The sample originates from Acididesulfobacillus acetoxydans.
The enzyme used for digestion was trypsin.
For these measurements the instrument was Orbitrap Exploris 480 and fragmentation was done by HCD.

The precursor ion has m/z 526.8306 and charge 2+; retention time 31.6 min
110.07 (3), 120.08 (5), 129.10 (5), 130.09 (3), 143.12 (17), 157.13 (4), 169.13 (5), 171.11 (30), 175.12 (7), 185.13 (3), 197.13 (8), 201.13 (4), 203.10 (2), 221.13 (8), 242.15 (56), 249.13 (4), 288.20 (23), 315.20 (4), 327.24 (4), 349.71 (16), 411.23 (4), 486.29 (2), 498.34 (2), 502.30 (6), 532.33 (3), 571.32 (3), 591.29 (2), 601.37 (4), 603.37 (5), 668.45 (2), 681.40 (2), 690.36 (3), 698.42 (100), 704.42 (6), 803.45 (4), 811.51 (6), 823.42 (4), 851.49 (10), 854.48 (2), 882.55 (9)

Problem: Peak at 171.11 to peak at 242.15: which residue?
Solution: Delta = 71.04; match: alanine (A) (residue mass 71.04).

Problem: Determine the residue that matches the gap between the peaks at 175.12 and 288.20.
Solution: The residue matching the gap of 113.08 is leucine or isoleucine (L/I), residue mass 113.08.

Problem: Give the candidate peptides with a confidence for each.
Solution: GLALPVVDLR, 0.99

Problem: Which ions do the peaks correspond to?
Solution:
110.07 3 n/a
120.08 5 n/a
129.10 5 n/a
130.09 3 n/a
143.12 17 a2
157.13 4 int LA-CO
169.13 5 int PV-CO
171.11 30 b2
175.12 7 y1
185.13 3 int LA
197.13 8 int PV
201.13 4 n/a
203.10 2 n/a
221.13 8 n/a
242.15 56 b3
249.13 4 n/a
288.20 23 y2
315.20 4 n/a
327.24 4 n/a
349.71 16 y6^2
411.23 4 int PVVD
486.29 2 n/a
498.34 2 n/a
502.30 6 y4
532.33 3 n/a
571.32 3 n/a
591.29 2 n/a
601.37 4 y5
603.37 5 n/a
668.45 2 n/a
681.40 2 y6-NH3
690.36 3 n/a
698.42 100 y6
704.42 6 n/a
803.45 4 n/a
811.51 6 y7
823.42 4 n/a
851.49 10 n/a
854.48 2 n/a
882.55 9 y8
Looks chimeric with: TTFTALMLR (2+, m/z 527.30): 203.10 is b2, 532.33 is y4, 603.37 is y5, 704.42 is y6, 851.49 is y7